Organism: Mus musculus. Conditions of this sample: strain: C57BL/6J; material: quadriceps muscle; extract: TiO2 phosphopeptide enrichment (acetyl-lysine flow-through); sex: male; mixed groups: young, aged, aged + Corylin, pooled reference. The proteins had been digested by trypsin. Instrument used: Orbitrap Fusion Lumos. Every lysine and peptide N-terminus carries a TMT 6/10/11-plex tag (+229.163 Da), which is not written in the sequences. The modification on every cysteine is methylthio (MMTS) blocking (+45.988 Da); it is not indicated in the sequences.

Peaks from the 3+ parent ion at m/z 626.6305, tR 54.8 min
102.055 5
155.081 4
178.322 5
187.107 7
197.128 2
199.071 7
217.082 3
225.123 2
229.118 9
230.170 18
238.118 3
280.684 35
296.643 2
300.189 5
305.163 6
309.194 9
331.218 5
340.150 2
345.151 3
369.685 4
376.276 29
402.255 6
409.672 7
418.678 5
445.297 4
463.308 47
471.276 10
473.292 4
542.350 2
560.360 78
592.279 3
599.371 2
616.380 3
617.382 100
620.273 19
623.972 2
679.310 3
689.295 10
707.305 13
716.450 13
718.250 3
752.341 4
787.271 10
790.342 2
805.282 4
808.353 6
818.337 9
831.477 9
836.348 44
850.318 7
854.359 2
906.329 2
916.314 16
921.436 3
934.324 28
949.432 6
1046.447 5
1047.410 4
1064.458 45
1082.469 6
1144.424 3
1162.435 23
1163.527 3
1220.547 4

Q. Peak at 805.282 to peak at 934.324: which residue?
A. The gap comes to 129.042. The residue that fits is glutamate (E), residue mass 129.043.

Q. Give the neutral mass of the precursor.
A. Using (m/z − 1.00728) × 3, the mass is 1876.870 Da.

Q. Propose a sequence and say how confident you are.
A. TAS(+79.97)CSELDVGPSK
Est. probability: 0.99

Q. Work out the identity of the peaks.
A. 617.382 (y4), 560.360 (y3), 463.308 (y2), 1064.458 (b8-H3PO4), 836.348 (b6-H3PO4), 280.684 (y3^2), 376.276 (y1), 934.324 (b6), 1162.435 (b8), 620.273 (b4-H3PO4), 230.170 (cleaved tag), 916.314 (b6-H2O), 716.450 (y5), 707.305 (b5-H3PO4), 787.271 (b5-H2O), 471.276 (b3-H3PO4), 831.477 (y6), 229.118 (int LD), 309.194 (y4^2), 199.071 (int SE-H2O), 949.432 (b7-H3PO4), 402.255 (b2), 102.055 (immonium E), 300.189 (y4-H2O^2), 331.218 (b1), 1220.547 (b10-H3PO4), 805.282 (b5), 155.081 (int GP), 1047.410 (b7), 445.297 (y2-H2O), 1144.424 (b8-H2O), 718.250 (b4), 1163.527 (b9-H3PO4), 217.082 (int SE), 906.329 (a6), 599.371 (y4-H2O), 542.350 (y3-H2O)

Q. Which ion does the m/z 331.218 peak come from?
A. Identity of m/z 331.218: b1 - the first residue (T), charge 1+.

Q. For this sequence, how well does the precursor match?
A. The theoretical value, m/z 626.6312, yields a relative error of -1.1 ppm.

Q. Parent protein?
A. Kinesin-like protein KIF13A (Kif13a, Q9EQW7), residues 1648 to 1660.